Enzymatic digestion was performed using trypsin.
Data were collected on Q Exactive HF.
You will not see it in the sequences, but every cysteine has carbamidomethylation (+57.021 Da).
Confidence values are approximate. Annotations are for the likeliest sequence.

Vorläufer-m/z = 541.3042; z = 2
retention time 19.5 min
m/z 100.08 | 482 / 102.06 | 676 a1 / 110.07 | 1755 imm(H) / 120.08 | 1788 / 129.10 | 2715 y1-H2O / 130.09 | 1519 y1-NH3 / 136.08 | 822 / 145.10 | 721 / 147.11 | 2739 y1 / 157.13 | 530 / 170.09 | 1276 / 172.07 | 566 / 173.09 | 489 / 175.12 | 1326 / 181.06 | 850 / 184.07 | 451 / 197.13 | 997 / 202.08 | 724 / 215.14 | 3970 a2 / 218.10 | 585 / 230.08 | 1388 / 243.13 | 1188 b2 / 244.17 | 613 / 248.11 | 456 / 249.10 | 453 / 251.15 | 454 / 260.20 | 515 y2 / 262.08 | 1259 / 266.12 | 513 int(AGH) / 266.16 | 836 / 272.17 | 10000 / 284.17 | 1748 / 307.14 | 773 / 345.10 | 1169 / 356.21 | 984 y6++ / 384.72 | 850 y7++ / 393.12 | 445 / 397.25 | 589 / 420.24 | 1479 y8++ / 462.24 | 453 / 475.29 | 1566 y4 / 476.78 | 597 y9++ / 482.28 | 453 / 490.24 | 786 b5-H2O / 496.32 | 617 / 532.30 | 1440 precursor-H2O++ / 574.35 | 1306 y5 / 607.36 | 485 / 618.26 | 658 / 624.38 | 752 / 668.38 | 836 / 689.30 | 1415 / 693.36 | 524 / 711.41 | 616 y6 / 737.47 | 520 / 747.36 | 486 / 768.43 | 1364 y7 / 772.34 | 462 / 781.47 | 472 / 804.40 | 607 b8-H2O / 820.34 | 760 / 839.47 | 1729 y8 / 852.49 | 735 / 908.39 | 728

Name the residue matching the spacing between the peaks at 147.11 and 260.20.
The gap is 113.09, which matches leucine or isoleucine (L/I), residue mass 113.08.

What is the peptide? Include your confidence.
1) ELAGHVTNLK	almost certain
Probable co-eluting peptide: NM[+15.9949]MAACDPR/2 at m/z 541.22, with y1 175.12, b2 262.08, y2 272.17, b3 393.12, y5 618.26, y6 689.30, y7 820.34